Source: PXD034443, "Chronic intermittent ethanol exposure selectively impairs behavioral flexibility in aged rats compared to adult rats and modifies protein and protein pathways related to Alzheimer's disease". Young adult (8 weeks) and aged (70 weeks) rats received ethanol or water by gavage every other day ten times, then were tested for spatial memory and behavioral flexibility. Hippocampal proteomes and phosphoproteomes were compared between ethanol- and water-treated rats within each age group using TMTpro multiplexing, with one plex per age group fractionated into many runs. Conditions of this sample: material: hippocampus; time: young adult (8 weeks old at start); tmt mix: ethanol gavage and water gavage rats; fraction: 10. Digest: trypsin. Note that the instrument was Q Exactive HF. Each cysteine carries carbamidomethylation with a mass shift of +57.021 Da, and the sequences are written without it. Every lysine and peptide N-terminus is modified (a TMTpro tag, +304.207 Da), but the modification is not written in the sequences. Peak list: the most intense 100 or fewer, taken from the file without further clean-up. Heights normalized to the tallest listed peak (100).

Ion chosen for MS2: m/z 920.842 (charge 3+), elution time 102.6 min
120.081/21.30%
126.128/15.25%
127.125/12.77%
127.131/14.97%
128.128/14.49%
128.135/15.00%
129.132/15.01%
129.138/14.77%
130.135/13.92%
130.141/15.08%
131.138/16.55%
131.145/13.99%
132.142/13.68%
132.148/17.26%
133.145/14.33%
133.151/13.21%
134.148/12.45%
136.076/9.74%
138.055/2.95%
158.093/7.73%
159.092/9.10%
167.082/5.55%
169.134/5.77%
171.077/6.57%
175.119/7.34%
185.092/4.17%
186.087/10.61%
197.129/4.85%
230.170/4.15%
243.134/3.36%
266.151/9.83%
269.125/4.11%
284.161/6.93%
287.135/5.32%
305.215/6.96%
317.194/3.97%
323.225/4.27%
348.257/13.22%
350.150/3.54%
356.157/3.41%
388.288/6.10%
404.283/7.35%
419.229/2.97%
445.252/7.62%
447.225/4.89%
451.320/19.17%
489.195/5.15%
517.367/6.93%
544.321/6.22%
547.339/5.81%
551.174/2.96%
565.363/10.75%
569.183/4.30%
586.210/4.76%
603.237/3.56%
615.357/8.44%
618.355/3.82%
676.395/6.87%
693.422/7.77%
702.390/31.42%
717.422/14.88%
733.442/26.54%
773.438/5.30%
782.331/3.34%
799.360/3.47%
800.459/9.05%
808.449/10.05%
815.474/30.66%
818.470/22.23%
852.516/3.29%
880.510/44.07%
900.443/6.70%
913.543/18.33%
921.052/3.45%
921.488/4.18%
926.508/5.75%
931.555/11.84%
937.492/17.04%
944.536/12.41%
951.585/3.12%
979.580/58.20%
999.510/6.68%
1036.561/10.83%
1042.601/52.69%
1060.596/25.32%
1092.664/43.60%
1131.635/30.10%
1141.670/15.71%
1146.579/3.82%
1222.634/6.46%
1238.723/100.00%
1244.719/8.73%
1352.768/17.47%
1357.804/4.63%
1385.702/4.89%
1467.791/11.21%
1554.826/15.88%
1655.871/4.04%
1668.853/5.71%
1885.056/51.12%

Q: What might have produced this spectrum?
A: VISEFVIPSVYWVEDQNK (confidence 99%)

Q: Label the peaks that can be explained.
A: imm F at 120.081; reporter at 126.128; reporter at 127.125; reporter at 127.131; reporter at 128.128; reporter at 128.135; reporter at 129.132; reporter at 129.138; reporter at 130.135; reporter at 130.141; reporter at 131.138; reporter at 131.145; reporter at 132.142; reporter at 132.148; reporter at 133.145; reporter at 133.151; reporter at 134.148; imm Y at 136.076; imm W at 159.092; PSV-H2O internal at 266.151; PSV internal at 284.161; cleaved tag at 305.215; b1 at 404.283; PSVY internal at 447.225; y1 at 451.320; b2 at 517.367; y2 at 565.363; y3-NH3 at 676.395; y3 at 693.422; b4 at 733.442; y4 at 808.449; a5 at 852.516; b5 at 880.510; y5 at 937.492; a6 at 951.585; b6 at 979.580; y6 at 1036.561; b7 at 1092.664; y7 at 1222.634; b10-H2O at 1357.804; y8 at 1385.702; y11 at 1668.853

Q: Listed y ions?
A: y1, y2, y3, y4, y5, y6, y7, y8 and y11.

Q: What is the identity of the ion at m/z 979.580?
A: m/z 979.580 is labelled b6, which refers to the first 6 residues (VISEFV), charge 1+.

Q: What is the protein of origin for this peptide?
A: E3 ubiquitin-protein ligase makorin-2 (Mkrn2, Q5XI23), residues 294 to 311.

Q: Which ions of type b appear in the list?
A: b1, b2, b4, b5, b6 and b7.